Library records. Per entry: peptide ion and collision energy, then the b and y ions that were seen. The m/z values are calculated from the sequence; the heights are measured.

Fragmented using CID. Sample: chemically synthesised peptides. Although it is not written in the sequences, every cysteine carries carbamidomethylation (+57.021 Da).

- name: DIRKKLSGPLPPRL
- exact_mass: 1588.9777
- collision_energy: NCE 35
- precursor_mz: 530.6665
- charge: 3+
Ion m/z,Relative intensity,Ion
513.314,999,b4
482.309,841,y4
498.303,469,b9^2
554.846,319,b10^2
692.445,289,y6
449.777,165,b8^2
749.467,165,y7
229.118,161,b2
385.219,141,b3
385.256,141,y3
421.266,125,b7^2
595.393,121,y5
375.237,94,y7^2
377.750,92,b6^2
836.499,92,y8
641.409,91,b5
603.372,88,b11^2
603.390,88,y11^2
321.208,83,b5^2
241.658,78,y4^2
681.441,72,y12^2
898.547,65,b8
288.203,64,y2
298.200,49,y5^2
754.493,48,b6
841.525,34,b7
257.161,34,b4^2
949.583,17,y9
539.343,15,y10^2
193.113,7,b3^2
193.132,7,y3^2
1108.684,5,b10
995.600,1,b9

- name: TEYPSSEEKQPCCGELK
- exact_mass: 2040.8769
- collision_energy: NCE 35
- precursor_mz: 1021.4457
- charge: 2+
Ion m/z,Relative intensity,Ion
824.869,999,y14^2
906.401,873,y15^2
863.375,861,y7
1179.516,370,b10
1119.529,146,y9
1248.571,128,y10
991.434,101,y8
1648.731,80,y14
776.343,61,y13^2
923.363,53,b8
1051.458,50,b9
1377.614,48,y11
1782.695,43,b15
606.292,42,y5
1464.646,39,y12
732.827,33,y12^2
794.320,33,b7
766.322,33,y6
1551.678,31,y13
948.393,27,b16^2
891.851,20,b15^2
446.261,19,y4
689.310,18,y11^2
394.161,15,b3
1596.630,14,b13
798.819,13,b13^2
578.246,12,b5
1436.600,11,b12
560.268,10,y9^2
665.278,9,b6
1653.652,7,b14
1276.569,6,b11
827.330,6,b14^2
1811.794,5,y15
526.233,4,b9^2
624.789,4,y10^2
1895.779,4,b16
491.214,3,b4
970.922,3,y16^2
590.262,2,b10^2
496.220,1,y8^2

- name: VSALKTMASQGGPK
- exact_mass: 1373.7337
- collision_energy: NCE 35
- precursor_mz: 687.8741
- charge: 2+
Ion m/z,Relative intensity,Ion
876.424,999,y9
1004.519,351,y10
644.336,321,y7
775.377,311,y8
573.299,229,y6
594.824,199,y12^2
559.305,159,y11^2
638.340,159,y13^2
502.763,131,y10^2
371.229,113,b4
258.145,108,b3
600.372,95,b6
802.449,91,b8
731.412,86,b7
499.324,84,b5
358.208,61,y4
1131.583,43,b12
486.267,39,y5
1117.603,37,y11
244.166,35,y2
889.481,30,b9
566.295,27,b12^2
301.187,26,y3
1017.540,23,b10
388.192,19,y8^2
537.784,19,b11^2
1074.561,18,b11
1188.641,17,y12
1228.635,16,b13
509.273,15,b10^2
445.244,15,b9^2
366.210,4,b7^2
1275.673,1,y13

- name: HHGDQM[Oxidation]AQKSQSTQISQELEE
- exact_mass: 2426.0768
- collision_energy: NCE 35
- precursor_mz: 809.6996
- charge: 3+
Ion m/z,Relative intensity,Ion
1075.998,999,b19^2
1076.511,999,y9
847.389,906,b15^2
847.404,906,y7
1019.456,631,b18^2
1140.519,348,b20^2
790.847,345,b14^2
954.935,322,b17^2
1076.987,204,y19^2
734.320,192,y6
890.905,122,b16^2
726.818,107,b13^2
676.294,104,b12^2
632.778,96,b11^2
793.305,55,b7
647.288,46,y5
1049.458,46,b9
975.463,44,y8
519.230,42,y4
722.267,39,b6
1163.543,38,y10
568.749,35,b10^2
575.232,34,b5
753.868,33,y13^2
390.187,31,y3
277.103,28,y2
921.363,26,b8
525.233,21,b9^2
461.185,18,b8^2
1145.516,16,y20^2
1291.601,13,y11
1048.476,11,y18^2
447.173,10,b4
397.156,9,b7^2
853.416,9,y15^2
1378.633,7,y12
332.147,5,b3
275.125,5,b2
1136.490,5,b10
1264.549,5,b11
288.120,4,b5^2
361.637,3,b6^2
1506.728,3,y13
1452.628,1,b13
1693.771,1,b15
1351.581,1,b12

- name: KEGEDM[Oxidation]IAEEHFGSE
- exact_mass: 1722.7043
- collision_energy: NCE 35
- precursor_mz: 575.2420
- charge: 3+
Ion m/z,Relative intensity,Ion
788.833,999,b14^2
834.326,247,y7
745.317,197,b13^2
445.700,181,b8^2
643.272,172,b11^2
905.364,151,y8
706.271,150,b6
453.185,141,y8^2
819.355,114,b7
510.221,105,b9^2
705.280,80,y12^2
705.284,80,y6
410.181,74,b7^2
444.209,64,b4
716.806,60,b12^2
439.182,53,y4
353.639,49,b6^2
798.312,40,y14^2
235.092,34,y2
890.392,33,b8
559.236,31,b5
417.667,27,y7^2
509.727,21,y9^2
733.791,20,y13^2
292.114,15,y3
1019.435,14,b9
1018.448,13,y9
258.145,6,b2
315.166,6,b3
583.245,3,y10^2
280.122,3,b5^2
353.146,1,y6^2
1148.478,1,b10
576.241,1,y5

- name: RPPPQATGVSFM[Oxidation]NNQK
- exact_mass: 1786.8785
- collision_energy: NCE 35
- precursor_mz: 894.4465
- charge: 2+
Ion m/z,Relative intensity,Ion
884.393,999,y7
821.394,928,b15^2
904.500,699,b9
1138.600,595,b11
1534.732,459,y14
748.410,413,b7
1285.636,397,b12
991.532,361,b10
816.396,261,y15^2
805.432,215,b8
797.361,201,y6
757.364,185,b14^2
647.362,180,b6
503.257,166,y4
1513.722,148,b14
1399.679,142,b13
576.325,131,b5
650.293,130,y5
643.322,129,b12^2
389.214,127,y3
254.161,122,b2
1631.785,103,y15
1437.679,91,y13
492.234,66,y8^2
983.461,63,y8
1040.483,57,y9
1641.780,53,b15
700.343,53,b13^2
719.343,47,y13^2
1141.531,36,y10
1212.568,24,y11
403.219,24,b8^2
496.270,19,b10^2
351.214,15,b3
275.171,13,y2

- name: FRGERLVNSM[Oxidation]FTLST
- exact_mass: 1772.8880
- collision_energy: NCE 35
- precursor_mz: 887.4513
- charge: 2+
Ion m/z,Relative intensity,Ion
827.922,999,b14^2
490.241,684,b4
784.406,523,b13^2
1284.662,417,y11
813.917,413,y14^2
1470.726,346,y13
858.494,341,b7
727.864,276,b12^2
646.342,273,b5
603.806,234,b10^2
530.288,187,b9^2
972.537,184,b8
304.177,161,b2
802.365,115,y7
715.333,108,y6
759.426,99,b6
486.772,99,b8^2
677.340,95,b11^2
568.298,73,y5
1059.569,53,b9
707.356,48,y12^2
1128.561,45,y10
361.198,40,b3
1413.704,39,y12
429.751,32,b7^2
1015.477,28,y9
421.229,24,y4
916.408,20,y8
1206.605,19,b10
320.182,9,y3
1454.721,6,b12

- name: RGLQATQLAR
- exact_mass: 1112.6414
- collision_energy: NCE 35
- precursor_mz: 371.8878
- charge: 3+
Ion m/z,Relative intensity,Ion
314.182,999,b6^2
359.240,972,y3
487.299,859,y4
434.754,513,b8^2
526.310,329,b5
246.156,303,y2
455.272,241,b4
294.677,230,y5^2
263.658,155,b5^2
588.346,153,y5
378.212,151,b7^2
470.272,150,b9^2
228.140,125,b4^2
244.153,110,y4^2
175.119,104,y1
450.767,95,y8^2
627.357,84,b6
327.214,79,b3
330.195,72,y6^2
659.383,65,y6
214.130,44,b2
755.416,40,b7
180.124,27,y3^2
394.225,25,y7^2
479.277,18,y9^2
164.111,1,b3^2